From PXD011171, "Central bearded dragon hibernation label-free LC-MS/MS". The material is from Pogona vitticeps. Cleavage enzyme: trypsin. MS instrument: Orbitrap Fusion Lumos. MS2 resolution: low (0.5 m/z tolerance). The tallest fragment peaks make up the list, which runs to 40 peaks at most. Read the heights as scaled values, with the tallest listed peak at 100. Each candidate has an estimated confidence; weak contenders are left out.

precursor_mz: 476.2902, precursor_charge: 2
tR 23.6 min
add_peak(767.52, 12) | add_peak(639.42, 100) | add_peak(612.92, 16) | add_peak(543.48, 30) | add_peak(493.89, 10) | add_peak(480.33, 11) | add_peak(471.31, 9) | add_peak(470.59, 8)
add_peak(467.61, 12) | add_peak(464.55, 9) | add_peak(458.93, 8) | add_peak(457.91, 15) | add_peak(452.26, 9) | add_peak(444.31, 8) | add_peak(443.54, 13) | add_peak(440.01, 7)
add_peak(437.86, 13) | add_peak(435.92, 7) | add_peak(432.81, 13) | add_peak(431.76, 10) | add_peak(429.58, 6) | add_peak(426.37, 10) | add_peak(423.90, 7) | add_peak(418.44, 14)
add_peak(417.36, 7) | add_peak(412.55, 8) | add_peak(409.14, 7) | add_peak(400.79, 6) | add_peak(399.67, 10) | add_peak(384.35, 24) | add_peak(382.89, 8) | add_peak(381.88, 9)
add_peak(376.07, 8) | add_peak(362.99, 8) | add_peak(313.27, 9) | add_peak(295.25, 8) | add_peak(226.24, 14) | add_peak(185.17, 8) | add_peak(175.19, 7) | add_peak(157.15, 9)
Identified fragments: 175.19: y1 +R, 471.31: y4 +PAK, 639.42: y6 +PA, 767.52: y7 +K, 384.35: y7++, 432.81: y8++ +P, 185.17: b2 +SP, 313.27: b3 +K, 295.25: b3-H2O, 157.15: a2 or y1-H2O, 467.61: precursor-H2O++
Best candidate: SPKPAPAKR
Estimated probability: 0.98
Other candidates: none in contention
Elemental formula: C42H74N14O11; Mass error: -0.3 ppm; Matched intensity: 42%; Cleavages seen: 5 of 8; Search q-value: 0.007; Protein match: Microtubule-associated protein 1A isoform X1 (MAP1A, A0ABM5EWX5); Location: 2923-2931; Order taken from the database: P4-A5, P6-K8